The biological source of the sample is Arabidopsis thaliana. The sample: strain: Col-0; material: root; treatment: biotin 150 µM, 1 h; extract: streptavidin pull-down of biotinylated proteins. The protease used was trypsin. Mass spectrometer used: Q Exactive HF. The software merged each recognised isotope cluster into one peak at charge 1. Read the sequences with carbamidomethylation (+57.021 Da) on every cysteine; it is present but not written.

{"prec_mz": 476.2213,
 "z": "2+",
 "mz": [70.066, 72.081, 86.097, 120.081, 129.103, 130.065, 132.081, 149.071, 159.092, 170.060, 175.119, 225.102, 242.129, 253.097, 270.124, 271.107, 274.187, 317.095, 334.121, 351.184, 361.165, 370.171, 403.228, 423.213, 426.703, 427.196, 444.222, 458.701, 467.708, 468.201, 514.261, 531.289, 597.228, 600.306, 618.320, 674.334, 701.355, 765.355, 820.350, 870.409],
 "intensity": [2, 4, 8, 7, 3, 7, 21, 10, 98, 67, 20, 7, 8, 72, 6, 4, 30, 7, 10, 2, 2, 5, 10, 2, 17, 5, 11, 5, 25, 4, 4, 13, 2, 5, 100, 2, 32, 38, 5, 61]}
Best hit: WM[Oxidation]SQEVR
Confidence: confident, 99%
Modified residues: oxidation on M2
Elemental formula: C40H62N12O13S
Explained intensity: 55%
Order not shown by the fragments: none
Assignments: y5 = 618.320 | imm(W) = 159.092 | y6 = 765.355 | y6-CH4SO = 701.355 | y2 = 274.187 | p-NH3++ = 467.708 | y1 = 175.119 | y4 = 531.289 | p-CH4SO++ = 444.222 | b2 = 334.121 | y3 = 403.228 | b2-CH4SO = 270.124 | y5-H2O = 600.306 | imm(V) = 72.081 | y4-NH3 = 514.261